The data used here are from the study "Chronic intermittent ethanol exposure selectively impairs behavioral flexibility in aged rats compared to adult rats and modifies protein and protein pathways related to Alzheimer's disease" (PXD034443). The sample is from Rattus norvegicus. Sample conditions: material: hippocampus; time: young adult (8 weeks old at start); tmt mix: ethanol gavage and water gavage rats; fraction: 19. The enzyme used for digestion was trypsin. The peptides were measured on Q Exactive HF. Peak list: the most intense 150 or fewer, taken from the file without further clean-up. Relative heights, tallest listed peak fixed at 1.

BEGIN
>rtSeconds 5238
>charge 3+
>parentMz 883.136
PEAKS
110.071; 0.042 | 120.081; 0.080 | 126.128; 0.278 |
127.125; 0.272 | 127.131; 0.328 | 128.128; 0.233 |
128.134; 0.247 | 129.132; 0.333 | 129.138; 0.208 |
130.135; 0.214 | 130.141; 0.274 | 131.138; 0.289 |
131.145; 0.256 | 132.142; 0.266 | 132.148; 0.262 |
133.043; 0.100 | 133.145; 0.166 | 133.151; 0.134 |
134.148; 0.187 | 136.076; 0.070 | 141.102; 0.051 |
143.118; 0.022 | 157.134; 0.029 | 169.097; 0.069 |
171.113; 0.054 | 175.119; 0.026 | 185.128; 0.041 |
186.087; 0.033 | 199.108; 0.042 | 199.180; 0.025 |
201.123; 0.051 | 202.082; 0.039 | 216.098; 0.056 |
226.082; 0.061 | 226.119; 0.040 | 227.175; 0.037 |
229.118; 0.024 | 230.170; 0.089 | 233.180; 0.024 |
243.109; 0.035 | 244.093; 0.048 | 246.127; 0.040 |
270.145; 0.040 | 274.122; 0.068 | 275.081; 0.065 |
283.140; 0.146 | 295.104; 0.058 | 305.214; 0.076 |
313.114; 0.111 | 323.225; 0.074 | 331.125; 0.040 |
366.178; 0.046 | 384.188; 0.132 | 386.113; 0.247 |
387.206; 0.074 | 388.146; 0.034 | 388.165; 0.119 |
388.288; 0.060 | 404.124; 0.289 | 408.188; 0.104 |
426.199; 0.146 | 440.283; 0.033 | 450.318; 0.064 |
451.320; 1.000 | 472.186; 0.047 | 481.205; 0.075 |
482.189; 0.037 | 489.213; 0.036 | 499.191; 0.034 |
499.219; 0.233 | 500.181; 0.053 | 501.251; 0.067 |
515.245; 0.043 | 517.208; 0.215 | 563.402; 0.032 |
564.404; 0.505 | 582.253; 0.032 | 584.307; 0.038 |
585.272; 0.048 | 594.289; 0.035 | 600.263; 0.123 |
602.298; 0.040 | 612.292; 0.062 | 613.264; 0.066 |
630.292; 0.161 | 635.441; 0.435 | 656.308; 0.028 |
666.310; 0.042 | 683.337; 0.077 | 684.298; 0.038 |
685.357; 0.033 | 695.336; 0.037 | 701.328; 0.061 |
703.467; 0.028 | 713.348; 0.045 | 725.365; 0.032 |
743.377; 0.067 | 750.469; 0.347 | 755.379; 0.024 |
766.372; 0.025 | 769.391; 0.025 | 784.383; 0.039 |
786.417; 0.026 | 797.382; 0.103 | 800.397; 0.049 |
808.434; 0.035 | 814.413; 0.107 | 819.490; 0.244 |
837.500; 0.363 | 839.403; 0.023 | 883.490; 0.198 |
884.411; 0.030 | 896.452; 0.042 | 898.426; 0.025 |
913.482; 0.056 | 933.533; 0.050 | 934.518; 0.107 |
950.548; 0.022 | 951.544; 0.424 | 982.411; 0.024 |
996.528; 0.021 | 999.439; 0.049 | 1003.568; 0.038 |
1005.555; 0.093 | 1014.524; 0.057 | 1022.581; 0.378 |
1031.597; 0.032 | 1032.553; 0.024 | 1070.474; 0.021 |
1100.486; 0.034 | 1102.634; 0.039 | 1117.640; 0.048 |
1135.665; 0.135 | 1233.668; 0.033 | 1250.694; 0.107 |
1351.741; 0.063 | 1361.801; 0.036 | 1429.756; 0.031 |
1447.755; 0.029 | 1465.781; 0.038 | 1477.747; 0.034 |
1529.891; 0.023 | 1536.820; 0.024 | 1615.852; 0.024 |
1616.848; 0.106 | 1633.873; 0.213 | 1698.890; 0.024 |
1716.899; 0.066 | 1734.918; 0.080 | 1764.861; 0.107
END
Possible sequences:
1) ENC[+57.0215]LILAVTPANTDLANSDALK[+304.2071] (confidence 0.99)
Mods: carbamidomethylation on C3 and a TMTpro tag on K22
Molecular formula: C107[13C]7H192N28[15N]2O39S
Calculated mass: 2646.3859 Da
Explained intensity: 79%
Bond coverage: 20 of 21
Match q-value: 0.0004
Organism: Rattus norvegicus
Neutral mass: 2646.386 Da
Residues the ladder does not order: E1-N2
Labelled peaks: y1 +K[+304.2071] (451.320), y2 +L (564.404), y3 +A (635.441), y4 +D (750.469), y5 +S (837.500), y6 +N (951.544), y7 +A (1022.581), y8 +L (1135.665), y9 +D (1250.694), y10 +T (1351.741), y11 +N (1465.781), y12 +A (1536.820), y13 +P (1633.873), y14 +T (1734.918), b2 +EN (244.093), b3 +C[+57.0215] (404.124), b4 +L (517.208), b5 +I (630.292), b6 +L (743.377), b7 +A (814.413), b8 +V (913.482), b9 +T (1014.524), y5-H2O (819.490), y6-H2O (933.533), y6-NH3 (934.518), y7-NH3 (1005.555), y9-NH3 (1233.668), y13-H2O (1615.852), y13-NH3 (1616.848), y13-H2O 2+ (808.434), y14-H2O (1716.899), b2-H2O (226.082), b3-H2O (386.113), b4-NH3 (500.181), b5-NH3 (613.264), b6-H2O (725.365), b7-NH3 (797.382), b8-NH3 (896.452), a2 (216.098), a4 (489.213), a5 (602.298), a7 (786.417), internal-PA-CO (141.102), internal-AV-CO (143.118), internal-LA-CO (157.134), internal-PA (169.097), internal-AV (171.113), internal-LA (185.128), internal-AN (186.087), internal-TP (199.108), internal-LI-CO (199.180), internal-VT (201.123), internal-NS (202.082), internal-LI (227.175), internal-DL (229.118), internal-C[+57.0215]L-CO (246.127), internal-TPA (270.145), internal-C[+57.0215]L (274.122), internal-NC[+57.0215] (275.081), internal-PAN (283.140), internal-NTD-H2O (313.114), internal-NTD (331.125), internal-TPAN (384.188), internal-C[+57.0215]LI (387.206), internal-ANSD (388.146), internal-NC[+57.0215]L (388.165), internal-NC[+57.0215]LI (501.251), Imm-C(cam) (133.043), whole tag (305.214), reporter ion (126.128), reporter ion (127.125), reporter ion (127.131), reporter ion (128.128), reporter ion (128.134), reporter ion (129.132), reporter ion (129.138), reporter ion (130.135), reporter ion (130.141), reporter ion (131.138), reporter ion (131.145), reporter ion (132.142), reporter ion (132.148), reporter ion (133.145), reporter ion (133.151), reporter ion (134.148)